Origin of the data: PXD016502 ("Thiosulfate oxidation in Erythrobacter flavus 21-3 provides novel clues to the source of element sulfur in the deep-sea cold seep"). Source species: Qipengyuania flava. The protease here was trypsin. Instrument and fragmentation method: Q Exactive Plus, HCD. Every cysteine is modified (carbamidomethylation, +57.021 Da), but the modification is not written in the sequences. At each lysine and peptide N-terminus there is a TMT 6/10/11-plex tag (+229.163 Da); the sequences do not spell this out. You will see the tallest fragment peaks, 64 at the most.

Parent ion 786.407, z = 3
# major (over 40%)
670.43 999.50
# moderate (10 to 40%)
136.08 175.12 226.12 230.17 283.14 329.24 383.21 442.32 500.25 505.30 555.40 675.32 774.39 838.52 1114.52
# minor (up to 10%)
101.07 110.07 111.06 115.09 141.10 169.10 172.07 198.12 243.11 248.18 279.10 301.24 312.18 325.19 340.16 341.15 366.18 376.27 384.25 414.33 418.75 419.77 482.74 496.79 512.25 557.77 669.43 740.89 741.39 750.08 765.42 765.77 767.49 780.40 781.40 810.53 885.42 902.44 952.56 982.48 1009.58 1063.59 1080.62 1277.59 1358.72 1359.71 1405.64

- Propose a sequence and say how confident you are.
  VILDPANGAYDPQVYEAHR (high, 99%)

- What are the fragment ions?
  y1 at 175.12 | y2 at 312.18 | y3 at 383.21 | y4 at 512.25 | y5 at 675.32 | y6 at 774.39 | y7 at 902.44 | y8 at 999.50 | y8++ at 500.25 | y9 at 1114.52 | y9++ at 557.77 | y10 at 1277.59 | y12 at 1405.64 | b1 at 329.24 | b2 at 442.32 | b3 at 555.40 | b4 at 670.43 | b5 at 767.49 | b6 at 838.52 | b7 at 952.56 | b8 at 1009.58 | b9 at 1080.62 | b11 at 1358.72 | y7-NH3 at 885.42 | y8-NH3 at 982.48 | b9-NH3 at 1063.59 | a1 at 301.24 | a2 at 414.33 | a6 at 810.53 | p-H2O+++ at 780.40 | int(PA-CO) at 141.10 | int(PA) at 169.10 | int(NG) at 172.07 | int(PQ-CO) at 198.12 | int(PQ) at 226.12 | int(ANG) at 243.11 | int(YD) at 279.10 | int(PAN) at 283.14 | int(PQV) at 325.19 | int(PANG) at 340.16 | int(DPQ) at 341.15 | imm. Q at 101.07 | imm. H at 110.07 | imm. Y at 136.08 | tag ion at 230.17

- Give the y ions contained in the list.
  y1, y2, y3, y4, y5, y6, y7, y8, y9, y10 and y12.

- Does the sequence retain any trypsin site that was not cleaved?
  The peptide contains none.

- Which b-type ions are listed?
  b1, b2, b3, b4, b5, b6, b7, b8, b9 and b11.